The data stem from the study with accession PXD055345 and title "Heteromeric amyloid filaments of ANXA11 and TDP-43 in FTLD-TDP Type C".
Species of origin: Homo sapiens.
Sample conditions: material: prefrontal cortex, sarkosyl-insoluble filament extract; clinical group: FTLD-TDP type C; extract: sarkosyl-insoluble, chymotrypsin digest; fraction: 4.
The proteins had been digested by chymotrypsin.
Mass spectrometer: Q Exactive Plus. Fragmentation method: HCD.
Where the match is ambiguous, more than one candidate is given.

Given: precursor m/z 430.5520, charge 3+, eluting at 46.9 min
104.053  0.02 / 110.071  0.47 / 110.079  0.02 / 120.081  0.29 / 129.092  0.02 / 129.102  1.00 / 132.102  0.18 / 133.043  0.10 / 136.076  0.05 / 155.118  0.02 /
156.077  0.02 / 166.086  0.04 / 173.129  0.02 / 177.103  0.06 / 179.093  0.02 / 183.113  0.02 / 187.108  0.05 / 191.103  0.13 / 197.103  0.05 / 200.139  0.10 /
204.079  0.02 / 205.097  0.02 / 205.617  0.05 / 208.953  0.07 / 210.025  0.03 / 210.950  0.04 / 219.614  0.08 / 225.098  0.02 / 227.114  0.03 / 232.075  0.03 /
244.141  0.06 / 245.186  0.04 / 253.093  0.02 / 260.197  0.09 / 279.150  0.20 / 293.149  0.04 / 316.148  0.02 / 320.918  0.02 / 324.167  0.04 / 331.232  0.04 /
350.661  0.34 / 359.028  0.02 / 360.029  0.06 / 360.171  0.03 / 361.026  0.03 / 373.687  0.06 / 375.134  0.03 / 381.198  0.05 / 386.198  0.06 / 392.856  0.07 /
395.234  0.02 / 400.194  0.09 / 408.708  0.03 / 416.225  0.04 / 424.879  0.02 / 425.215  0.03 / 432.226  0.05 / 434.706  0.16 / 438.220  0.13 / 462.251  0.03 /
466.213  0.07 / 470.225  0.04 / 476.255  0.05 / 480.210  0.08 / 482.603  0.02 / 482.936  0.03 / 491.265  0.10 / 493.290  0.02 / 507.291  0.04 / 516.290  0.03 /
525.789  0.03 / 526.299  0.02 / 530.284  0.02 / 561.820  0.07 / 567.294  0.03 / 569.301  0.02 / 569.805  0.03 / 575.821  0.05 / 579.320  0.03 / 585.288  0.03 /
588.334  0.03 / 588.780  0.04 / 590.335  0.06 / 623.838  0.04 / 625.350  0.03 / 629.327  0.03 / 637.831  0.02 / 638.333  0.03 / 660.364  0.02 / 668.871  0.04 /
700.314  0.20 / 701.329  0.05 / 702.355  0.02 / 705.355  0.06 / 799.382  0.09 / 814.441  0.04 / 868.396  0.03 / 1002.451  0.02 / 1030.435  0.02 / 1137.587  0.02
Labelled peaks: 110.07 [Imm-H], 120.08 [Imm-F], 132.10 [y1], 133.04 [Imm-C(cam)], 177.10 [internal GF-CO], 191.10 [b3^2+], 200.14 [internal AK], 204.08 [internal C[Carbamidomethyl]A-CO], 205.10 [internal GF], 219.61 [b4^2+], 227.11 [b2-NH3], 232.08 [internal C[Carbamidomethyl]A], 244.14 [b2], 260.20 [y2], 293.15 [b5^2+], 331.23 [y3], 350.66 [b6^2+], 360.17 [internal C[Carbamidomethyl]AK], 375.13 [internal DVC[Carbamidomethyl]], 381.20 [b3], 400.19 [b7^2+], 424.88 [precursor-NH3^3+], 425.22 [precursor-NH3^3+ isotope], 438.22 [b4], 480.21 [b8^2+], 491.27 [y4], 585.29 [b5], 590.34 [y5], 700.31 [b6], 705.36 [y6], 799.38 [b7]
Best hit: SRHGFDVC[Carbamidomethyl]AKL (prob. 99%)
Chemical formula: C55H88N18O16S
Calculated monoisotopic mass: 1288.6346 Da
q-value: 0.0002
Source protein: Solute carrier family 12 member 5 (SLC12A5, Q9H2X9)
Protein positions: 318-328
Organism: Homo sapiens
Observed mass: 1288.634 Da
Stretches of unproven order: S1-R2